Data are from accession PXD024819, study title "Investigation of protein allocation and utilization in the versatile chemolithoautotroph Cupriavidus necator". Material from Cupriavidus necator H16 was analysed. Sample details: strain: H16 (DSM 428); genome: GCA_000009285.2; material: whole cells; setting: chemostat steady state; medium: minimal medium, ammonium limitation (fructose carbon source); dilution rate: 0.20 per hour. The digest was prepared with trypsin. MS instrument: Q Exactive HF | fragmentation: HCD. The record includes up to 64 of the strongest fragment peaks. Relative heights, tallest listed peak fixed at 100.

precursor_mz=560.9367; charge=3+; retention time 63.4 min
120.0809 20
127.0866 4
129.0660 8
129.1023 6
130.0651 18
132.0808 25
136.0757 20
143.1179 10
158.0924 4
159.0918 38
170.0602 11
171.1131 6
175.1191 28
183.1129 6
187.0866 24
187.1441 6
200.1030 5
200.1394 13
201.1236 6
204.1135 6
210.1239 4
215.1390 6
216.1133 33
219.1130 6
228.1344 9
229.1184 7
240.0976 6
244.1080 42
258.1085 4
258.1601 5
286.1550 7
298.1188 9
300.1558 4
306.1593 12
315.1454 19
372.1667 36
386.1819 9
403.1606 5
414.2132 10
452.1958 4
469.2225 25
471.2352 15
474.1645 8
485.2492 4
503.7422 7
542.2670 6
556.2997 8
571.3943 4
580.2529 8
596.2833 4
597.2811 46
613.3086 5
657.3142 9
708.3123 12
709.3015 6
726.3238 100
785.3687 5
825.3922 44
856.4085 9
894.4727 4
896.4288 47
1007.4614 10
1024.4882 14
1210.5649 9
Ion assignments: y1 175.1191, y2 306.1593, y3 469.2225, y4 597.2811, y5 726.3238, y6 825.3922, y7 896.4288, y8 1024.4882, y9 1210.5649, b2 244.1080, b3 372.1667, b4 471.2352, b5 657.3142, b6 785.3687, b7 856.4085, y1-NH3 158.0924, y3-NH3 452.1958, y4-NH3 580.2529, y5-H2O 708.3123, y5-NH3 709.3015, y8-NH3 1007.4614, y8-H2O(2+) 503.7422, a2 216.1133, internal AV-CO 143.1179, internal AV 171.1131, internal QA 200.1030, internal QV-CO 200.1394, internal VE-CO 201.1236, internal QV 228.1344, internal VE 229.1184, internal EQ-H2O 240.0976, internal EQ 258.1085, internal VW-CO 258.1601, internal VW 286.1550, internal AVE 300.1558, internal WQ 315.1454, internal WQA 386.1819, internal WQV 414.2132, internal VWQA 485.2492, Y immonium 136.0757, W immonium 159.0918
Call: GWQVWQAVEQYMR
Confidence: 0.99
Formula: C77H109N21O20S; Calculated mass: 1679.7878 Da; Precursor mass error: +0.3 ppm; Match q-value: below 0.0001; Protein's organism: Cupriavidus necator